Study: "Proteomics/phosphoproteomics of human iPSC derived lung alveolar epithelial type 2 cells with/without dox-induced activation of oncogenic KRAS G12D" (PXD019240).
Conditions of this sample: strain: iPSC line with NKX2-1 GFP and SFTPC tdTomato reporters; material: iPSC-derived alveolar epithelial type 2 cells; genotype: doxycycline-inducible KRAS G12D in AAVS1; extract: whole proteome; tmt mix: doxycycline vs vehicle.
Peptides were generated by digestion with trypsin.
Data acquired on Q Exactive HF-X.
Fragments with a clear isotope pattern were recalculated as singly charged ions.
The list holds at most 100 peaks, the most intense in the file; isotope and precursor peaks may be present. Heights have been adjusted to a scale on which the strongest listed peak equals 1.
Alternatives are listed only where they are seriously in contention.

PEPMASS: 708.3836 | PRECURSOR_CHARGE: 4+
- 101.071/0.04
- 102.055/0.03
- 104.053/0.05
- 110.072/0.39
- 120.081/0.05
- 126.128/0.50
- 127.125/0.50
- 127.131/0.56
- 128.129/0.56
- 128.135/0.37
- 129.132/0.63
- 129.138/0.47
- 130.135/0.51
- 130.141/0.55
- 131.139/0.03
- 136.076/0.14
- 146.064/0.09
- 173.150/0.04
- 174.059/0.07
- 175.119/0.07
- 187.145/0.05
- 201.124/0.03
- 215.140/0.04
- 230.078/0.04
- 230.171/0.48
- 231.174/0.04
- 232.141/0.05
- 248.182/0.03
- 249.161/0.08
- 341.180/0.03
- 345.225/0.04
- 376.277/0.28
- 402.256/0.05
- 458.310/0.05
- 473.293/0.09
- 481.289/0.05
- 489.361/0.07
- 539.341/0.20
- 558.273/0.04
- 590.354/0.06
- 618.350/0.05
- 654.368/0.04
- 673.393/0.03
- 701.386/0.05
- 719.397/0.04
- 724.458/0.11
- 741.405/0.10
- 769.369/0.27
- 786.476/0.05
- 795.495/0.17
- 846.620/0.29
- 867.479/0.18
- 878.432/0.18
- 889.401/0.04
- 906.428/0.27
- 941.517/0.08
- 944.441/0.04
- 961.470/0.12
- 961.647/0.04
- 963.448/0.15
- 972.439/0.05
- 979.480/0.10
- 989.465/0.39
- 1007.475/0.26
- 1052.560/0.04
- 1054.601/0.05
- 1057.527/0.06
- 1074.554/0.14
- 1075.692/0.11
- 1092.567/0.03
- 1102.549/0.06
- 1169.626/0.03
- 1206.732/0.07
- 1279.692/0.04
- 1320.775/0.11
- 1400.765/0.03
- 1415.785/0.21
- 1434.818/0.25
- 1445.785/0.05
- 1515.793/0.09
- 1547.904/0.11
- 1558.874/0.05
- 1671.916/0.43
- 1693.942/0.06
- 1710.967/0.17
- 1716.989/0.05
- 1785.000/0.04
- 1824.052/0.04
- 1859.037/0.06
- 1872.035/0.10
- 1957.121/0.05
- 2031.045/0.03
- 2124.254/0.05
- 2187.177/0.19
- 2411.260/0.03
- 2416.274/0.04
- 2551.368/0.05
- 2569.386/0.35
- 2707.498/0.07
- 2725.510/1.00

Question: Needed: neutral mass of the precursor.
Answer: From (m/z − 1.00728) × 4 we get 2829.505 Da.

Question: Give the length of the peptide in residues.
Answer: Its length is 19 residues.

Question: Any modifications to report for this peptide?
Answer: Yes, it has acetylation on the N-terminus, a TMT 6/10/11-plex tag on K17 and a TMT 6/10/11-plex tag on K19.

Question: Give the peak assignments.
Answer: {"129.132": "reporter", "127.131": "reporter", "128.129": "reporter", "130.141": "reporter", "130.135": "reporter", "126.128": "reporter", "127.125": "reporter", "230.171": "cleaved tag", "129.138": "reporter", "989.465": "b8-H2O", "110.072": "immonium H", "128.135": "reporter", "846.620": "y3", "376.277": "y1", "769.369": "b6", "906.428": "b7", "1007.475": "b8", "1434.818": "y8", "878.432": "a7", "1710.967": "y10", "136.076": "immonium Y", "1320.775": "y7", "1547.904": "y9", "1075.692": "y5", "979.480": "a8", "146.064": "a1", "1206.732": "y6", "174.059": "b1", "489.361": "y2", "1102.549": "b9-H2O", "1693.942": "y10-NH3", "481.289": "internal IRPN", "104.053": "immonium M", "558.273": "b4", "961.647": "y4", "1824.052": "y11", "231.174": "cleaved tag isotope", "889.401": "b7-NH3", "131.139": "reporter"}

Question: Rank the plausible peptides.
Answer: [+42.0106]-MDIRPNHTIYINNMNDK[+229.1629]IK[+229.1629] (prob. 99%)

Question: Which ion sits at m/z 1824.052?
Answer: The m/z 1824.052 peak is y11, meaning the last 11 residues (IYINNMNDKIK), charge 1+.

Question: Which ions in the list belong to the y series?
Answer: y1, y2, y3, y4, y5, y6, y7, y8, y9, y10 and y11.